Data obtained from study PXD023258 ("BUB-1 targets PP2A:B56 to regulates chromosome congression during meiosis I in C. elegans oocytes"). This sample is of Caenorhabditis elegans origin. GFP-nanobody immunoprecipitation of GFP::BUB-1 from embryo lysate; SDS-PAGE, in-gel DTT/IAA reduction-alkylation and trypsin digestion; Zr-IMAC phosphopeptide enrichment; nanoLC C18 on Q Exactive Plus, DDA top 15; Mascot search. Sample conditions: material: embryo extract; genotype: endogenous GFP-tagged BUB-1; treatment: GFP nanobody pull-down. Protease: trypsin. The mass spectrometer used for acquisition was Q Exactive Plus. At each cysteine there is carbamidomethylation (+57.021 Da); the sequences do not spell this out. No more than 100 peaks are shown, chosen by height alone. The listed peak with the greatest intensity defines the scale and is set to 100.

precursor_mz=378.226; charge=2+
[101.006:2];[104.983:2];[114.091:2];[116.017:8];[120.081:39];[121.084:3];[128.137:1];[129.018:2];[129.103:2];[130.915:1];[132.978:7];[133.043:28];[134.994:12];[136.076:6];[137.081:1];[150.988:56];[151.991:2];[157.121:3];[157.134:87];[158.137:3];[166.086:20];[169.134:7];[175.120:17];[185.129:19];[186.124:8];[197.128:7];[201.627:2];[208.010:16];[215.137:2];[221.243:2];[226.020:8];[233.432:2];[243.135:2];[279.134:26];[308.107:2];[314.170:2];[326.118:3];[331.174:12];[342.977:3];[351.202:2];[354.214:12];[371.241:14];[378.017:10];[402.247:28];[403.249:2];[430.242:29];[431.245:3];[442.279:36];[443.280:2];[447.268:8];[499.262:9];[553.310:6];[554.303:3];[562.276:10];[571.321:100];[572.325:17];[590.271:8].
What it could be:
  AIEAPVR (high)
Modifications: none
Elemental formula: C33H58N10O10
Share of listed intensity explained: 46%
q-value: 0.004
Protein: Pharyngeal muscle protein 2 (phm-2, O62203)
Location: 548-554
Taxon: Caenorhabditis elegans
Order not shown by the fragments: A1-I2, P5-V6
Annotation:
- 157.134: a2+
- 158.137: a2+ 13C
- 169.134: internal PV-CO
- 175.120: y1+
- 185.129: b2+
- 197.128: internal PV
- 243.135: internal IE
- 314.170: b3+
- 354.214: y3-NH3+
- 371.241: y3+
- 442.279: y4+
- 443.280: y4+ 13C
- 553.310: y5-H2O+
- 571.321: y5+
- 572.325: y5+ 13C